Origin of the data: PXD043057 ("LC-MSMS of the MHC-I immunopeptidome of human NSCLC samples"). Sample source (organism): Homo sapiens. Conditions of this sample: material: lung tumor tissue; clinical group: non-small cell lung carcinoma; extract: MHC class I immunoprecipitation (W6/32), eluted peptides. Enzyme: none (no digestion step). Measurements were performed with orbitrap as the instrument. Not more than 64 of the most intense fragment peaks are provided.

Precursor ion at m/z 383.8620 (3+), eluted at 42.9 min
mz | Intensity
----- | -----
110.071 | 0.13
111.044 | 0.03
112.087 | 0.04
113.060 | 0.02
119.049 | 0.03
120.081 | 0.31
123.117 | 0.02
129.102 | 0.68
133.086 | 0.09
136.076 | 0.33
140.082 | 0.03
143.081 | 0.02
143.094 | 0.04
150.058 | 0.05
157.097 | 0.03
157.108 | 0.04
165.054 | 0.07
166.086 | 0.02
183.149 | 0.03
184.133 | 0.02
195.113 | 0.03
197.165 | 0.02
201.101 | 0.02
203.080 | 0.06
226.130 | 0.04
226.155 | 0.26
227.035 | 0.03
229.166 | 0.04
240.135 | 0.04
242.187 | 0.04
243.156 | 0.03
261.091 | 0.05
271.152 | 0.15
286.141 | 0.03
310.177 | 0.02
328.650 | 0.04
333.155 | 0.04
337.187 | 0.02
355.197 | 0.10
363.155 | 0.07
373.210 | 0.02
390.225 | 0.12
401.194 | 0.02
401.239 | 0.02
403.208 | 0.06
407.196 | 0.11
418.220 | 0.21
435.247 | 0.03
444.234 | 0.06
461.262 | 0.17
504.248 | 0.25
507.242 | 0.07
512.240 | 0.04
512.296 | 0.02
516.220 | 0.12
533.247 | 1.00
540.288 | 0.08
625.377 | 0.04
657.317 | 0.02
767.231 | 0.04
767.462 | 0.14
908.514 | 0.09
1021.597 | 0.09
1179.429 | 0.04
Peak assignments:
* 150.058 = y1
* 407.196 = y3
* 504.248 = y4
* 271.152 = b2
* 418.220 = b3
* 533.247 = b4
* 261.091 = y2-18
* 401.194 = b3-17
* 201.101 = b3-17^2+
* 516.220 = b4-17
* 243.156 = a2
* 390.225 = a3
* 226.155 = internal-PK
* 337.187 = internal-PKE-18
* 355.197 = internal-PKE
* 112.087 = R-17 immonium
* 120.081 = F immonium
First choice: RNFDIPKEM
Est. probability: 99%
Calculated monoisotopic mass: 1148.5648 Da; Mass error: -0.6 ppm; Explained intensity: 47%; Cleavages seen: 6 of 8; Source protein: Chloride intracellular channel protein 4 (CLIC4, Q9Y696); Position in protein: 206-214; Species: Homo sapiens; Neutral mass: 1148.564 Da; Residues the ladder does not order: R1-N2, K7-E8